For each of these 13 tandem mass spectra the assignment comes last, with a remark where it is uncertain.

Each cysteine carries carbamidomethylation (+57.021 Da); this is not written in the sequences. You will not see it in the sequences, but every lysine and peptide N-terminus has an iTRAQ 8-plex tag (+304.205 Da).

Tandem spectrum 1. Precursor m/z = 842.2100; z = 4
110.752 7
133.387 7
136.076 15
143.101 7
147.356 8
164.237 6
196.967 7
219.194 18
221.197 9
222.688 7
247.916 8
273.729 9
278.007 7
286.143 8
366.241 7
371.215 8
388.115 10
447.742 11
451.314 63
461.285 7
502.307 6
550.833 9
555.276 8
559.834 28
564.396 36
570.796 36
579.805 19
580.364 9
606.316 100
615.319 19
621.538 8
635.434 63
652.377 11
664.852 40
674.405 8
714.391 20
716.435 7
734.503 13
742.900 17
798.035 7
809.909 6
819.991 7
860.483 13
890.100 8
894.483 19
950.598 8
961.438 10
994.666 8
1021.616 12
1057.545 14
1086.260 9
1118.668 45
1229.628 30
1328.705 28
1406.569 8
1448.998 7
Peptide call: IM[Oxidation]TDLYTAVVGELIEDYPGETVAIK picked at isotope +1 (prob. 90%)
Modified residues: oxidation on M2
Share of listed intensity explained: 42%
Organism: Phaeodactylum tricornutum
Peak assignments:
110.752 7 none
133.387 7 none
136.076 15 Y immonium
143.101 7 none
147.356 8 none
164.237 6 none
196.967 7 none
219.194 18 none
221.197 9 none
222.688 7 none
247.916 8 none
273.729 9 none
278.007 7 none
286.143 8 none
366.241 7 none
371.215 8 none
388.115 10 none
447.742 11 none
451.314 63 y1
461.285 7 none
502.307 6 y7-H2O²⁺
550.833 9 y8-H2O²⁺
555.276 8 int(PGETVA)
559.834 28 y8²⁺
564.396 36 y2
570.796 36 none
579.805 19 none
580.364 9 none
606.316 100 none
615.319 19 none
621.538 8 none
635.434 63 y3
652.377 11 none
664.852 40 none
674.405 8 none
714.391 20 none
716.435 7 none
734.503 13 y4
742.900 17 none
798.035 7 none
809.909 6 none
819.991 7 none
860.483 13 none
890.100 8 none
894.483 19 b5
950.598 8 none
961.438 10 none
994.666 8 none
1021.616 12 y7
1057.545 14 b6
1086.260 9 none
1118.668 45 y8
1229.628 30 b8
1328.705 28 b9
1406.569 8 none
1448.998 7 none

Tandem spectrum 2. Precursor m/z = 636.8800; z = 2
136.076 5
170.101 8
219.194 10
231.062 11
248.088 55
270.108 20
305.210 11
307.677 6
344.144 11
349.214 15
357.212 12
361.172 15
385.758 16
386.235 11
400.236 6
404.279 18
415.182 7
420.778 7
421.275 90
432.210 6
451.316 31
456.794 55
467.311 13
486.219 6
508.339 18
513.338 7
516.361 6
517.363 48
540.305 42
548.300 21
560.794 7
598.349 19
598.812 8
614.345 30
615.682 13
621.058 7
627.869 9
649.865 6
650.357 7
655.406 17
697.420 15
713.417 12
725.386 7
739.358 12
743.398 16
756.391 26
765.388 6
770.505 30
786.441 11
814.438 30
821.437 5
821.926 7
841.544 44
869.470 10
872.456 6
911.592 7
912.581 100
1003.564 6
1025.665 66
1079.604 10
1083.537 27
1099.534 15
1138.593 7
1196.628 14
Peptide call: VLPGVAALND (prob. 99%)
Modified residues: only the fixed ones
Share of listed intensity explained: 40%
Organism: Phaeodactylum tricornutum
Peak assignments:
136.076 5 none
170.101 8 none
219.194 10 none
231.062 11 y2-NH3
248.088 55 y2
270.108 20 none
305.210 11 intact tag
307.677 6 none
344.144 11 y3-NH3
349.214 15 none
357.212 12 none
361.172 15 y3
385.758 16 none
386.235 11 none
400.236 6 none
404.279 18 b1
415.182 7 y4-NH3
420.778 7 none
421.275 90 none
432.210 6 y4
451.316 31 none
456.794 55 none
467.311 13 none
486.219 6 y5-NH3
508.339 18 none
513.338 7 none
516.361 6 none
517.363 48 b2
540.305 42 none
548.300 21 none
560.794 7 none
598.349 19 none
598.812 8 none
614.345 30 none
615.682 13 none
621.058 7 none
627.869 9 precursor-H2O²⁺
649.865 6 none
650.357 7 none
655.406 17 none
697.420 15 none
713.417 12 none
725.386 7 none
739.358 12 y8-NH3
743.398 16 none
756.391 26 y8
765.388 6 none
770.505 30 b5
786.441 11 none
814.438 30 none
821.437 5 none
821.926 7 none
841.544 44 b6
869.470 10 y9
872.456 6 none
911.592 7 none
912.581 100 b7
1003.564 6 none
1025.665 66 b8
1079.604 10 none
1083.537 27 none
1099.534 15 none
1138.593 7 none
1196.628 14 none

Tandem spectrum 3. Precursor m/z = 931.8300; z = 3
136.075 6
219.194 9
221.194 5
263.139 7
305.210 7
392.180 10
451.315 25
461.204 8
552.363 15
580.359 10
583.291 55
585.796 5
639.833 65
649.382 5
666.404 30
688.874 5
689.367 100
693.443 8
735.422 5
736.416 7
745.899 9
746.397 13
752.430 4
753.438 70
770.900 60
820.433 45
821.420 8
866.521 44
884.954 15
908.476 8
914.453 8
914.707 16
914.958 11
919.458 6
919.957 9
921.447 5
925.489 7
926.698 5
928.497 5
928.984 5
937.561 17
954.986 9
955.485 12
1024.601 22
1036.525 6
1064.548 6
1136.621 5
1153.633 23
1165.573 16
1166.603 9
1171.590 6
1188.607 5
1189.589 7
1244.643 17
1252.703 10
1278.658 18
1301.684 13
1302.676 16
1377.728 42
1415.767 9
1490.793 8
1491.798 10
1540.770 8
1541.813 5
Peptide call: LTNGQNQM[Oxidation]AVYVSEAEGLNK picked at isotope +3 (prob. 30%); FADIGEAYEVLSDQELRTK picked at isotope +1 (prob. 5%)
Peak assignments under the best match:
136.075 6 Y immonium
219.194 9 none
221.194 5 none
263.139 7 none
305.210 7 intact tag
392.180 10 none
451.315 25 y1
461.204 8 none
552.363 15 none
580.359 10 none
583.291 55 none
585.796 5 none
639.833 65 none
649.382 5 none
666.404 30 none
688.874 5 none
689.367 100 none
693.443 8 none
735.422 5 none
736.416 7 none
745.899 9 none
746.397 13 none
752.430 4 none
753.438 70 none
770.900 60 none
820.433 45 none
821.420 8 none
866.521 44 none
884.954 15 none
908.476 8 none
914.453 8 none
914.707 16 none
914.958 11 none
919.458 6 none
919.957 9 none
921.447 5 none
925.489 7 none
926.698 5 none
928.497 5 none
928.984 5 none
937.561 17 none
954.986 9 none
955.485 12 none
1024.601 22 none
1036.525 6 none
1064.548 6 none
1136.621 5 none
1153.633 23 none
1165.573 16 none
1166.603 9 none
1171.590 6 none
1188.607 5 none
1189.589 7 b8-H2O
1244.643 17 none
1252.703 10 none
1278.658 18 b9
1301.684 13 none
1302.676 16 none
1377.728 42 b10
1415.767 9 none
1490.793 8 none
1491.798 10 none
1540.770 8 b11
1541.813 5 none

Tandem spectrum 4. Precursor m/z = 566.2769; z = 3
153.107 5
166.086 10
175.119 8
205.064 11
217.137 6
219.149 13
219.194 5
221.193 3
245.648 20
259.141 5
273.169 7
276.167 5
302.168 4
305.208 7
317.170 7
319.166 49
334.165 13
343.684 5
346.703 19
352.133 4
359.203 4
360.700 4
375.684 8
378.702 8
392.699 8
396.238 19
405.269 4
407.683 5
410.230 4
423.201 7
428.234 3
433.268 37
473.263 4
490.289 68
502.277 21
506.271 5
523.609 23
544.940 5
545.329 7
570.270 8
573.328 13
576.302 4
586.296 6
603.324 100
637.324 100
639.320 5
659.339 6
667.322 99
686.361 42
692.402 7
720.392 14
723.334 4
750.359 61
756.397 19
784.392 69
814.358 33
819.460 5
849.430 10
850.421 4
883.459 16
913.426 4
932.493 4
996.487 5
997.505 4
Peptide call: QGM[Oxidation]FVMPFM[Dioxidation]TR (prob. 75%); QGM[Oxidation]FVM[Dioxidation]PFMTR (prob. 15%)
Organism: Phaeodactylum tricornutum
Peak assignments under the best match:
153.107 5 none
166.086 10 none
175.119 8 y1
205.064 11 none
217.137 6 none
219.149 13 none
219.194 5 none
221.193 3 none
245.648 20 none
259.141 5 y2-NH3
273.169 7 none
276.167 5 y2
302.168 4 none
305.208 7 none
317.170 7 none
319.166 49 none
334.165 13 none
343.684 5 none
346.703 19 none
352.133 4 int(GM[Oxidation]F)
359.203 4 none
360.700 4 none
375.684 8 none
378.702 8 none
392.699 8 none
396.238 19 none
405.269 4 a1
407.683 5 y6²⁺
410.230 4 none
423.201 7 none
428.234 3 none
433.268 37 b1
473.263 4 b2-NH3
490.289 68 b2
502.277 21 none
506.271 5 none
523.609 23 none
544.940 5 precursor-CH4SO³⁺
545.329 7 none
570.270 8 none
573.328 13 b3-CH4SO
576.302 4 none
586.296 6 none
603.324 100 none
637.324 100 b3
639.320 5 none
659.339 6 none
667.322 99 none
686.361 42 none
692.402 7 none
720.392 14 b4-CH4SO
723.334 4 none
750.359 61 none
756.397 19 a4
784.392 69 b4
814.358 33 y6
819.460 5 b5-CH4SO
849.430 10 none
850.421 4 none
883.459 16 b5
913.426 4 y7
932.493 4 none
996.487 5 b6-H2O
997.505 4 none

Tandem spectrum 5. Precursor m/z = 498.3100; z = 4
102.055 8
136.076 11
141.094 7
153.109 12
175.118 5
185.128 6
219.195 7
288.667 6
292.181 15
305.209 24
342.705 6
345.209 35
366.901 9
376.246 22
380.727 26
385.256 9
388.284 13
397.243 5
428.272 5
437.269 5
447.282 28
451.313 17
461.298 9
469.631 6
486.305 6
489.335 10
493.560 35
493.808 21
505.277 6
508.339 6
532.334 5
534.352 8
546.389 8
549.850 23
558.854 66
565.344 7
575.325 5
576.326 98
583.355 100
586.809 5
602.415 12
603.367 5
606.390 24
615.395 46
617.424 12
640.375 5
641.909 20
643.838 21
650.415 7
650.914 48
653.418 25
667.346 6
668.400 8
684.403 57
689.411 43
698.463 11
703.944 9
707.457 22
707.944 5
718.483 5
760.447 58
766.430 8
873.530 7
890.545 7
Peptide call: AAELALKTPTPIR picked at isotope +1 (prob. 99%)
Modified residues: only the fixed ones
Share of listed intensity explained: 74%
Organism: Phaeodactylum tricornutum
Peak assignments:
102.055 8 E immonium
136.076 11 none
141.094 7 none
153.109 12 none
175.118 5 y1
185.128 6 int(LA)
219.195 7 none
288.667 6 none
292.181 15 y5²⁺
305.209 24 intact tag
342.705 6 y6²⁺
345.209 35 none
366.901 9 none
376.246 22 b1
380.727 26 none
385.256 9 y3
388.284 13 none
397.243 5 none
428.272 5 none
437.269 5 none
447.282 28 b2
451.313 17 none
461.298 9 none
469.631 6 none
486.305 6 y4
489.335 10 none
493.560 35 precursor-H2O⁴⁺
493.808 21 precursor-NH3⁴⁺
505.277 6 none
508.339 6 none
532.334 5 none
534.352 8 int(KT)
546.389 8 int(LK)
549.850 23 y7-H2O²⁺
558.854 66 y7²⁺
565.344 7 y5-H2O
575.325 5 none
576.326 98 b3
583.355 100 y5
586.809 5 none
602.415 12 none
603.367 5 none
606.390 24 y8-H2O²⁺
615.395 46 y8²⁺
617.424 12 int(ALK)
640.375 5 none
641.909 20 y9-H2O²⁺
643.838 21 none
650.415 7 none
650.914 48 y9²⁺
653.418 25 b7²⁺
667.346 6 none
668.400 8 none
684.403 57 y6
689.411 43 b4
698.463 11 none
703.944 9 b8²⁺
707.457 22 y10²⁺
707.944 5 none
718.483 5 none
760.447 58 b5
766.430 8 none
873.530 7 b6
890.545 7 none

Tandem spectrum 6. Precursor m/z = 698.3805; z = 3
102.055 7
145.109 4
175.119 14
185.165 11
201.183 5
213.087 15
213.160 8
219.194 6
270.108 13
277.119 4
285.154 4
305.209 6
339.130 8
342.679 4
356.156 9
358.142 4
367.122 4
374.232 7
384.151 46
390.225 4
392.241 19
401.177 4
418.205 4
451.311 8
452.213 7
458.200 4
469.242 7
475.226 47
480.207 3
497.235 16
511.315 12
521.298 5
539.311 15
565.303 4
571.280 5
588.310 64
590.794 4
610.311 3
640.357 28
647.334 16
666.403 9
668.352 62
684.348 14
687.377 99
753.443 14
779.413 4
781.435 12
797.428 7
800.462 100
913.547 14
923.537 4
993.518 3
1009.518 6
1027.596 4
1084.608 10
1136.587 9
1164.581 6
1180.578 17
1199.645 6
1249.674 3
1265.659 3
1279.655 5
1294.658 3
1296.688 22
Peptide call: SFELP[Oxidation]DGNIIVIGNER (prob. 45%)
Peak assignments:
102.055 7 E immonium
145.109 4 none
175.119 14 y1
185.165 11 int(IV-CO)
201.183 5 none
213.087 15 none
213.160 8 int(IV)
219.194 6 none
270.108 13 none
277.119 4 int(FE)
285.154 4 int(GNI)
305.209 6 none
339.130 8 none
342.679 4 none
356.156 9 none
358.142 4 none
367.122 4 none
374.232 7 none
384.151 46 none
390.225 4 none
392.241 19 b1
401.177 4 y3-NH3
418.205 4 y3
451.311 8 none
452.213 7 none
458.200 4 y4-NH3
469.242 7 none
475.226 47 y4
480.207 3 none
497.235 16 none
511.315 12 a2
521.298 5 b2-H2O
539.311 15 b2
565.303 4 none
571.280 5 y5-NH3
588.310 64 y5
590.794 4 none
610.311 3 none
640.357 28 a3
647.334 16 none
666.403 9 none
668.352 62 b3
684.348 14 none
687.377 99 y6
753.443 14 a4
779.413 4 none
781.435 12 b4
797.428 7 none
800.462 100 y7
913.547 14 y8
923.537 4 none
993.518 3 none
1009.518 6 b6
1027.596 4 y9
1084.608 10 y10
1136.587 9 none
1164.581 6 none
1180.578 17 b8
1199.645 6 y11
1249.674 3 none
1265.659 3 none
1279.655 5 none
1294.658 3 y12-H2O
1296.688 22 none

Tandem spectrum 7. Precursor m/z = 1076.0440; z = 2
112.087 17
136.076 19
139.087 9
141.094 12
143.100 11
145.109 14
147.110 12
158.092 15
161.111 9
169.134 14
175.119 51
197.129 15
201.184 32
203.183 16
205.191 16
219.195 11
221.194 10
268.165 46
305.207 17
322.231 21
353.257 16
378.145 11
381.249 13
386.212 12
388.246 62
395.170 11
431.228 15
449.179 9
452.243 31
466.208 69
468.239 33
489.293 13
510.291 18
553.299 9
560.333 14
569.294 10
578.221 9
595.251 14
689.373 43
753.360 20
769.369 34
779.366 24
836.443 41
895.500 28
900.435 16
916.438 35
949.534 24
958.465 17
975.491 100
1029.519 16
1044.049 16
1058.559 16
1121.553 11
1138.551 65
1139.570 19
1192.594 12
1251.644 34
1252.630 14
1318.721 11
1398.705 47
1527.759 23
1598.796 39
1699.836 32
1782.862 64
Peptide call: M[Oxidation]TAEFIYPVAIEAGM[Dioxidation]R (prob. 85%)
Modified residues: oxidation on M1 and dioxidation on M15
Share of listed intensity explained: 60%
Organism: Phaeodactylum tricornutum
Peak assignments:
112.087 17 R-NH3 immonium
136.076 19 Y immonium
139.087 9 none
141.094 12 none
143.100 11 none
145.109 14 none
147.110 12 none
158.092 15 y1-NH3
161.111 9 none
169.134 14 int(PV-CO)
175.119 51 y1
197.129 15 int(PV)
201.184 32 none
203.183 16 none
205.191 16 none
219.195 11 none
221.194 10 none
268.165 46 int(PVA)
305.207 17 none
322.231 21 none
353.257 16 none
378.145 11 y3-NH3
381.249 13 int(PVAI)
386.212 12 none
388.246 62 none
395.170 11 y3
431.228 15 int(YPVA)
449.179 9 y4-NH3
452.243 31 b1
466.208 69 y4
468.239 33 none
489.293 13 none
510.291 18 int(PVAIE)
553.299 9 b2
560.333 14 b3-CH4SO
569.294 10 none
578.221 9 y5-NH3
595.251 14 y5
689.373 43 b4-CH4SO
753.360 20 none
769.369 34 none
779.366 24 y7
836.443 41 b5-CH4SO
895.500 28 none
900.435 16 b5
916.438 35 none
949.534 24 b6-CH4SO
958.465 17 y9-NH3
975.491 100 y9
1029.519 16 none
1044.049 16 precursor-CH4SO²⁺
1058.559 16 none
1121.553 11 none
1138.551 65 y10
1139.570 19 none
1192.594 12 none
1251.644 34 y11
1252.630 14 none
1318.721 11 none
1398.705 47 y12
1527.759 23 y13
1598.796 39 y14
1699.836 32 y15
1782.862 64 none

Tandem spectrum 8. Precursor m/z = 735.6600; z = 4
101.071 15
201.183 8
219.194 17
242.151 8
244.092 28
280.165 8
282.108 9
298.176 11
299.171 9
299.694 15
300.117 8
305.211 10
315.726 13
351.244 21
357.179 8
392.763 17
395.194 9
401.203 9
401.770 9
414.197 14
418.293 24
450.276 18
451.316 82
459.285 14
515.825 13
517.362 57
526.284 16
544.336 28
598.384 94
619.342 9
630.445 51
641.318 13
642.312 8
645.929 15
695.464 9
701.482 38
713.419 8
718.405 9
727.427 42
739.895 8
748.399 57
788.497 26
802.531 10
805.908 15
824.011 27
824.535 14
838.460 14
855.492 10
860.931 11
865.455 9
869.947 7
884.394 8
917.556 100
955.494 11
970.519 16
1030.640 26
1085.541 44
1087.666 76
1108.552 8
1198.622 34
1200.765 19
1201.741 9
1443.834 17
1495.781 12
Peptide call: LVLATDLGLQDPSLLDDQEFK picked at isotope +1 (prob. 98%)
Modified residues: only the fixed ones
Share of listed intensity explained: 74%
Organism: Phaeodactylum tricornutum
Peak assignments:
101.071 15 Q immonium
201.183 8 none
219.194 17 none
242.151 8 int(LQ)
244.092 28 int(QD)
280.165 8 int(PSL-H2O)
282.108 9 int(DPS-H2O)
298.176 11 int(PSL)
299.171 9 int(GLQ)
299.694 15 y2²⁺
300.117 8 int(DPS)
305.211 10 intact tag
315.726 13 none
351.244 21 none
357.179 8 none
392.763 17 none
395.194 9 none
401.203 9 int(LATD)
401.770 9 none
414.197 14 int(GLQD)
418.293 24 b1
450.276 18 none
451.316 82 y1
459.285 14 none
515.825 13 none
517.362 57 b2
526.284 16 int(PSLLD)
544.336 28 none
598.384 94 y2
619.342 9 none
630.445 51 b3
641.318 13 none
642.312 8 none
645.929 15 none
695.464 9 none
701.482 38 b4
713.419 8 none
718.405 9 none
727.427 42 y3
739.895 8 y10-NH3²⁺
748.399 57 y10²⁺
788.497 26 none
802.531 10 b5
805.908 15 y11²⁺
824.011 27 none
824.535 14 none
838.460 14 y4-NH3
855.492 10 y4
860.931 11 y12-H2O²⁺
865.455 9 none
869.947 7 y12²⁺
884.394 8 none
917.556 100 b6
955.494 11 none
970.519 16 y5
1030.640 26 b7
1085.541 44 y6
1087.666 76 b8
1108.552 8 none
1198.622 34 y7
1200.765 19 b9
1201.741 9 none
1443.834 17 b11
1495.781 12 y10

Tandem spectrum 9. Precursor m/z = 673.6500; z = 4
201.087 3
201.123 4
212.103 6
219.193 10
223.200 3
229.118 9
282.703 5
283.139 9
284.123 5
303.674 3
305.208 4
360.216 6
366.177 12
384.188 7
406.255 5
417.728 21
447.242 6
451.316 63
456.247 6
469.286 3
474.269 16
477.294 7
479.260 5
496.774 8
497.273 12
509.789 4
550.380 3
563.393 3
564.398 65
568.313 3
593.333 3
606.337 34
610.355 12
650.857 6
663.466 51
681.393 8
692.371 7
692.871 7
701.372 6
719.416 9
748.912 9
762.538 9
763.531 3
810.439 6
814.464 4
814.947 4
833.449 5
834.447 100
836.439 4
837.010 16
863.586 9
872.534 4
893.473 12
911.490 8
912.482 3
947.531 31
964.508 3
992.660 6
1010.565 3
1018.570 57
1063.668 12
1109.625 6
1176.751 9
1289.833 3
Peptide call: TAELDIAPNATLLAETVVLK picked at isotope +1 (prob. 99%)
Modified residues: only the fixed ones
Share of listed intensity explained: 70%
Organism: Phaeodactylum tricornutum
Peak assignments:
201.087 3 int(AE)
201.123 4 int(TV)
212.103 6 int(PN)
219.193 10 none
223.200 3 none
229.118 9 int(LD)
282.703 5 y2²⁺
283.139 9 int(APN)
284.123 5 none
303.674 3 none
305.208 4 none
360.216 6 none
366.177 12 none
384.188 7 int(PNAT)
406.255 5 b1
417.728 21 none
447.242 6 none
451.316 63 y1
456.247 6 none
469.286 3 none
474.269 16 none
477.294 7 b2
479.260 5 none
496.774 8 none
497.273 12 int(PNATL)
509.789 4 none
550.380 3 none
563.393 3 none
564.398 65 y2
568.313 3 none
593.333 3 none
606.337 34 b3
610.355 12 int(PNATLL)
650.857 6 none
663.466 51 y3
681.393 8 none
692.371 7 none
692.871 7 none
701.372 6 none
719.416 9 b4
748.912 9 none
762.538 9 y4
763.531 3 none
810.439 6 none
814.464 4 none
814.947 4 none
833.449 5 none
834.447 100 b5
836.439 4 none
837.010 16 y13²⁺
863.586 9 y5
872.534 4 y14²⁺
893.473 12 none
911.490 8 none
912.482 3 none
947.531 31 b6
964.508 3 none
992.660 6 none
1010.565 3 none
1018.570 57 b7
1063.668 12 y7
1109.625 6 none
1176.751 9 y8
1289.833 3 y9

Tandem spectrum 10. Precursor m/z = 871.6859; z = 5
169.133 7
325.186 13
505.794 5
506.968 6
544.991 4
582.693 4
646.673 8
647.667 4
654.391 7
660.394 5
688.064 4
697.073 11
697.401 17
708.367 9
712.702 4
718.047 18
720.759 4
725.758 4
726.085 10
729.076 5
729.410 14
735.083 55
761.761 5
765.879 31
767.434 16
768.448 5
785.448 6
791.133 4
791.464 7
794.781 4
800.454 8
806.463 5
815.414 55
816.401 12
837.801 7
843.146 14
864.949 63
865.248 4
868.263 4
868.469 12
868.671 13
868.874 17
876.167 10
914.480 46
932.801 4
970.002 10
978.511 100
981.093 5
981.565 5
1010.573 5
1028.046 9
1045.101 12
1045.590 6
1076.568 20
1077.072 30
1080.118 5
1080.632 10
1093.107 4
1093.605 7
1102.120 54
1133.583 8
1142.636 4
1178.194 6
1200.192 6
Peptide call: IIQH[Oxidation]TLEIIHLLTDQNPVQVVVDAIINSGPREDSTR (prob. 20%); IIQHTLEIIH[Oxidation]LLTDQNPVQVVVDAIINSGPREDSTR (prob. 15%)
Peak assignments under the best match:
169.133 7 none
325.186 13 int(PVQ)
505.794 5 none
506.968 6 b10³⁺
544.991 4 none
582.693 4 none
646.673 8 none
647.667 4 none
654.391 7 b14³⁺
660.394 5 none
688.064 4 none
697.073 11 b15³⁺
697.401 17 b15³⁺ M+1
708.367 9 y13²⁺
712.702 4 none
718.047 18 y20³⁺
720.759 4 none
725.758 4 none
726.085 10 none
729.076 5 none
729.410 14 none
735.083 55 b16³⁺
761.761 5 none
765.879 31 y14²⁺
767.434 16 b17³⁺
768.448 5 none
785.448 6 none
791.133 4 none
791.464 7 none
794.781 4 none
800.454 8 b18³⁺
806.463 5 none
815.414 55 y15²⁺
816.401 12 none
837.801 7 none
843.146 14 b19³⁺
864.949 63 y16²⁺
865.248 4 none
868.263 4 precursor-NH3⁵⁺
868.469 12 precursor-NH3⁵⁺ M+1
868.671 13 precursor-NH3⁵⁺ M+2
868.874 17 precursor-NH3⁵⁺ M+3
876.167 10 b20³⁺
914.480 46 y17²⁺
932.801 4 none
970.002 10 y18-NH3²⁺
978.511 100 y18²⁺
981.093 5 none
981.565 5 none
1010.573 5 none
1028.046 9 y19²⁺
1045.101 12 b15²⁺
1045.590 6 none
1076.568 20 y20²⁺
1077.072 30 y20²⁺ M+1
1080.118 5 none
1080.632 10 none
1093.107 4 b16-H2O²⁺
1093.605 7 b16-NH3²⁺
1102.120 54 b16²⁺
1133.583 8 y21²⁺
1142.636 4 none
1178.194 6 none
1200.192 6 b18²⁺

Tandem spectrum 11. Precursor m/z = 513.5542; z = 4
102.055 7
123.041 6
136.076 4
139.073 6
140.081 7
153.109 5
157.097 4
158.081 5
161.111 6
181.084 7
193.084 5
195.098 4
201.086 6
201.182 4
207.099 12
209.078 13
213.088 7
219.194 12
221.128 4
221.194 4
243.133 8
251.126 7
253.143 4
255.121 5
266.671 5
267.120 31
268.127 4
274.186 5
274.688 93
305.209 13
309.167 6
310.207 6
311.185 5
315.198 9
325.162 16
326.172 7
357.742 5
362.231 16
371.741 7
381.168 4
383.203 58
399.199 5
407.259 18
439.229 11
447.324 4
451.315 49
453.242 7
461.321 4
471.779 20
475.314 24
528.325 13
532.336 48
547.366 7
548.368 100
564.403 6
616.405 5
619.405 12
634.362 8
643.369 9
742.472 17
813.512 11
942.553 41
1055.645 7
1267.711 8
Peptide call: GIGPLAELETFAPK (prob. 99%)
Modified residues: only the fixed ones
Share of listed intensity explained: 54%
Organism: Phaeodactylum tricornutum
Peak assignments:
102.055 7 E immonium
123.041 6 none
136.076 4 none
139.073 6 none
140.081 7 none
153.109 5 none
157.097 4 none
158.081 5 none
161.111 6 none
181.084 7 none
193.084 5 none
195.098 4 none
201.086 6 int(AE)
201.182 4 none
207.099 12 none
209.078 13 none
213.088 7 none
219.194 12 none
221.128 4 none
221.194 4 none
243.133 8 int(EL)
251.126 7 none
253.143 4 none
255.121 5 none
266.671 5 none
267.120 31 none
268.127 4 none
274.186 5 none
274.688 93 y2²⁺
305.209 13 intact tag
309.167 6 none
310.207 6 y3²⁺
311.185 5 none
315.198 9 none
325.162 16 none
326.172 7 none
357.742 5 none
362.231 16 b1
371.741 7 none
381.168 4 none
383.203 58 none
399.199 5 none
407.259 18 none
439.229 11 none
447.324 4 a2
451.315 49 y1
453.242 7 none
461.321 4 none
471.779 20 none
475.314 24 b2
528.325 13 none
532.336 48 b3
547.366 7 none
548.368 100 y2
564.403 6 none
616.405 5 none
619.405 12 y3
634.362 8 none
643.369 9 none
742.472 17 b5
813.512 11 b6
942.553 41 b7
1055.645 7 b8
1267.711 8 b10-H2O

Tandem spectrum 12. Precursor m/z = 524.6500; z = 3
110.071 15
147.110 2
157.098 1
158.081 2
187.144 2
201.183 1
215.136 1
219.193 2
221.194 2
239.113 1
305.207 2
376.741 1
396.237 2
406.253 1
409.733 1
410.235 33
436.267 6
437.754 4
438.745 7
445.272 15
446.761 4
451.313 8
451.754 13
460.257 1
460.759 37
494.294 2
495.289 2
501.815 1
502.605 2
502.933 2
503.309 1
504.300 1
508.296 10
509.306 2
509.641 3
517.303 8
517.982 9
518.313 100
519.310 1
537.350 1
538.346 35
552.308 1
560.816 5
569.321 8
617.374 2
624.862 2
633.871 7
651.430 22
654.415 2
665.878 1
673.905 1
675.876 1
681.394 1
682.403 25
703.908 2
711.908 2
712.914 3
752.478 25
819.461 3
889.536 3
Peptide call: TYIHTISK picked at isotope +1 (prob. 99%)
Modified residues: only the fixed ones
Share of listed intensity explained: 82%
Organism: Phaeodactylum tricornutum
Peak assignments:
110.071 15 H immonium
147.110 2 none
157.098 1 none
158.081 2 none
187.144 2 int(TI-CO)
201.183 1 none
215.136 1 int(TI)
219.193 2 none
221.194 2 none
239.113 1 int(HT)
305.207 2 none
376.741 1 y4²⁺
396.237 2 none
406.253 1 none
409.733 1 none
410.235 33 b4²⁺
436.267 6 y5-H2O²⁺
437.754 4 none
438.745 7 none
445.272 15 y5²⁺
446.761 4 none
451.313 8 y1
451.754 13 b5-H2O²⁺
460.257 1 none
460.759 37 b5²⁺
494.294 2 none
495.289 2 none
501.815 1 y6²⁺
502.605 2 none
502.933 2 none
503.309 1 none
504.300 1 none
508.296 10 b6-H2O²⁺
509.306 2 none
509.641 3 none
517.303 8 b6²⁺
517.982 9 none
518.313 100 precursor-H2O³⁺
519.310 1 none
537.350 1 none
538.346 35 y2
552.308 1 none
560.816 5 b7²⁺
569.321 8 b2
617.374 2 none
624.862 2 none
633.871 7 none
651.430 22 y3
654.415 2 a3
665.878 1 none
673.905 1 none
675.876 1 none
681.394 1 none
682.403 25 b3
703.908 2 none
711.908 2 none
712.914 3 none
752.478 25 y4
819.461 3 b4
889.536 3 y5

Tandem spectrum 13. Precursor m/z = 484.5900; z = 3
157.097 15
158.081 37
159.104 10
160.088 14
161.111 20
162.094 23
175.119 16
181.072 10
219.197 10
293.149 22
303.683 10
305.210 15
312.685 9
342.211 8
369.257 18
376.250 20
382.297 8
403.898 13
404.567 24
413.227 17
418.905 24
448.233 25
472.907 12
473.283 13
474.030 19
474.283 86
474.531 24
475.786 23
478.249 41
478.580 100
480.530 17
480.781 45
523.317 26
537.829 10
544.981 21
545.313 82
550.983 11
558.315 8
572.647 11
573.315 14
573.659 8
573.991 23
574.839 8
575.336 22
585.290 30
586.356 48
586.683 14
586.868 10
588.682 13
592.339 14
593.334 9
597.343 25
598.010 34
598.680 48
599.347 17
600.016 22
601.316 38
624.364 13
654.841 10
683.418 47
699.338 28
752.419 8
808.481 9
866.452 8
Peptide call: AFTQNHLCR picked at isotope +1 (prob. 99%)
Modified residues: only the fixed ones
Share of listed intensity explained: 25%
Organism: Phaeodactylum tricornutum
Peak assignments:
157.097 15 none
158.081 37 none
159.104 10 none
160.088 14 none
161.111 20 none
162.094 23 none
175.119 16 y1
181.072 10 none
219.197 10 none
293.149 22 y4²⁺
303.683 10 none
305.210 15 intact tag
312.685 9 none
342.211 8 none
369.257 18 none
376.250 20 b1
382.297 8 none
403.898 13 none
404.567 24 none
413.227 17 none
418.905 24 none
448.233 25 y3
472.907 12 none
473.283 13 none
474.030 19 none
474.283 86 none
474.531 24 none
475.786 23 none
478.249 41 precursor-H2O³⁺
478.580 100 precursor-NH3³⁺
480.530 17 none
480.781 45 none
523.317 26 b2
537.829 10 none
544.981 21 none
545.313 82 none
550.983 11 none
558.315 8 none
572.647 11 none
573.315 14 none
573.659 8 none
573.991 23 none
574.839 8 none
575.336 22 none
585.290 30 y4
586.356 48 none
586.683 14 none
586.868 10 none
588.682 13 none
592.339 14 none
593.334 9 none
597.343 25 none
598.010 34 none
598.680 48 none
599.347 17 none
600.016 22 none
601.316 38 none
624.364 13 b3
654.841 10 none
683.418 47 none
699.338 28 y5
752.419 8 b4
808.481 9 none
866.452 8 b5

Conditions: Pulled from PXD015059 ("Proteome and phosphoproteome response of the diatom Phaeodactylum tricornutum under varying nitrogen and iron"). Species sampled: Phaeodactylum tricornutum. Digestion enzyme: trypsin. Acquisition instrument: LTQ Orbitrap Velos.